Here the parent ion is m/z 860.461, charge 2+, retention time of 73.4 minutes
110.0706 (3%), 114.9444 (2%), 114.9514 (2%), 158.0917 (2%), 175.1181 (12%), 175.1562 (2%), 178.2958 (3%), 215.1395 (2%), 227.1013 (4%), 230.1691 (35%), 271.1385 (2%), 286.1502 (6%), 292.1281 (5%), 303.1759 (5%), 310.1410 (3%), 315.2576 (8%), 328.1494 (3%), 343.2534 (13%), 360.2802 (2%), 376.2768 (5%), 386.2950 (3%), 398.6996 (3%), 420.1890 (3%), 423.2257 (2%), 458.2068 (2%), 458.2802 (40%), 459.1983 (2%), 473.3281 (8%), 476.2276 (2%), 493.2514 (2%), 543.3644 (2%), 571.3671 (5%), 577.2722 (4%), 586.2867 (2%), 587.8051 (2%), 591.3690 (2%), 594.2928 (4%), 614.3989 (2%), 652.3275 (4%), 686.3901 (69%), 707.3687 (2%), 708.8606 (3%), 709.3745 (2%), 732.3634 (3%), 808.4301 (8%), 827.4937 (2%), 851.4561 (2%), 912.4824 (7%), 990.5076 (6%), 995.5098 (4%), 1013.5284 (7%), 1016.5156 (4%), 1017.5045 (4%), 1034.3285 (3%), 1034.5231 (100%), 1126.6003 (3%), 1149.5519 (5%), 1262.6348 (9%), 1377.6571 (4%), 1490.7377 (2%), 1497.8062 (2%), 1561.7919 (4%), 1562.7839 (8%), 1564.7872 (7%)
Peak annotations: 175.1181 -> y1 +R, 303.1759 -> y2 +Q, 493.2514 -> y3 +W(kyn), 594.2928 -> y4 +T, 808.4301 -> y6 +TI, 1034.5231 -> y8 +PE, 1149.5519 -> y9 +D, 1262.6348 -> y10 +I, 1377.6571 -> y11 +D, 343.2534 -> b1 +(tmt)-L, 458.2802 -> b2 +D, 571.3671 -> b3 +I, 686.3901 -> b4 +D, 912.4824 -> b6 +PE, 1013.5284 -> b7 +T, 158.0917 -> y1-NH3, 286.1502 -> y2-NH3, 476.2276 -> y3-NH3, 577.2722 -> y4-NH3, 1016.5156 -> y8-H2O, 1017.5045 -> y8-NH3, 995.5098 -> b7-H2O, 315.2576 -> a1, 543.3644 -> a3, 851.4561 -> p-H2O²⁺, 215.1395 -> TI internal, 227.1013 -> PE internal, 292.1281 -> TW(kyn) internal, 310.1410 -> PET-H2O internal, 328.1494 -> PET internal, 420.1890 -> TW(kyn)Q internal, 230.1691 -> intact tag
Best candidate: (tmt)-LDIDPETITW(kyn)QR [90%]
Mods: a TMT 6/10/11-plex tag on the N-terminus and oxidation to kynurenine on W10; Calculated monoisotopic mass: 1718.9042 Da; Explained intensity: 79%; Cleavages seen: 10 of 11; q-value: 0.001; Observed mass: 1718.907 Da

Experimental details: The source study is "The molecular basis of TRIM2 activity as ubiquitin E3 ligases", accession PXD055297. Species listed for the study: Homo sapiens and Mus musculus. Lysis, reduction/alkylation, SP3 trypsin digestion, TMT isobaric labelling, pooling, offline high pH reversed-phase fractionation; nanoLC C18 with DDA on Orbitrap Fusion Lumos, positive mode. Experimental condition: method: TMT isobaric labelling, high pH reversed-phase fractionation, nanoLC-MS/MS DDA; fraction: fraction 11. The sample was digested using trypsin. The peptide ions were fragmented by HCD.